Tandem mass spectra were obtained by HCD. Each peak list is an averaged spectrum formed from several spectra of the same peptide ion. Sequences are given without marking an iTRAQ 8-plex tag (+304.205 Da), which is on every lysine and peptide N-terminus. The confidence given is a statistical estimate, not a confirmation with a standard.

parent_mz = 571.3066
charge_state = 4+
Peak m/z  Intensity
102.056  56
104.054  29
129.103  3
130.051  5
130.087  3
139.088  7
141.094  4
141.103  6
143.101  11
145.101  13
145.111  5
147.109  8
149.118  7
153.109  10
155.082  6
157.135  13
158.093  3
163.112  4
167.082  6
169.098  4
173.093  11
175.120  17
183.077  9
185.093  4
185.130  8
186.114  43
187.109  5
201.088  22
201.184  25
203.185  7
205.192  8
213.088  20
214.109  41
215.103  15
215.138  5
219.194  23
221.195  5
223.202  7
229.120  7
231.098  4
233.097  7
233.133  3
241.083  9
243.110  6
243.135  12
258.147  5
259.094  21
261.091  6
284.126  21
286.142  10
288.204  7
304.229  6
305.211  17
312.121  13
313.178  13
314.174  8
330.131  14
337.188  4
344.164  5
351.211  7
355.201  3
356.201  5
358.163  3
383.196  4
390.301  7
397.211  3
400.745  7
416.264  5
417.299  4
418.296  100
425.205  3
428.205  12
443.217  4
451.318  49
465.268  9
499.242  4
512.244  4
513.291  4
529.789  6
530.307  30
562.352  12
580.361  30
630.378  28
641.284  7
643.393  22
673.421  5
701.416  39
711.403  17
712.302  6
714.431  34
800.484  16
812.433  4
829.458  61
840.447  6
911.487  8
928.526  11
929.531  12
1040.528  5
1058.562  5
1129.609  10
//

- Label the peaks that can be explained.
  * 451.318 = y1
* 580.361 = y2
* 711.403 = y3
* 356.201 = y3(2+)
* 840.447 = y4
* 911.487 = y5
* 1040.528 = y6
* 418.296 = b1
* 630.378 = b3
* 701.416 = b4
* 800.484 = b5
* 929.531 = b6
* 1058.562 = b7
* 1129.609 = b8
* 562.352 = y2-H2O
* 390.301 = a1
* 673.421 = a4
* 284.126 = int(PDA)
* 286.142 = int(DAV)
* 312.121 = int(EEA-H2O)
* 314.174 = int(EAI)
* 330.131 = int(EEA)
* 358.163 = int(VEE)
* 383.196 = int(PDAV)
* 443.217 = int(EEAI)
* 512.244 = int(PDAVE)
* 641.284 = int(PDAVEE)
* 102.056 = Imm-E
* 104.054 = Imm-M
* 305.211 = cleaved tag

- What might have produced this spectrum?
  - LPDAVEEAIEAEMEK (99%)

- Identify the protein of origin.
  Phosphoglucosamine mutase (glmM, P31120), residues 121 to 135.

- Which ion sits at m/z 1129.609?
  Peak m/z 1129.609 -> b8: the first 8 residues (LPDAVEEA), charge 1+.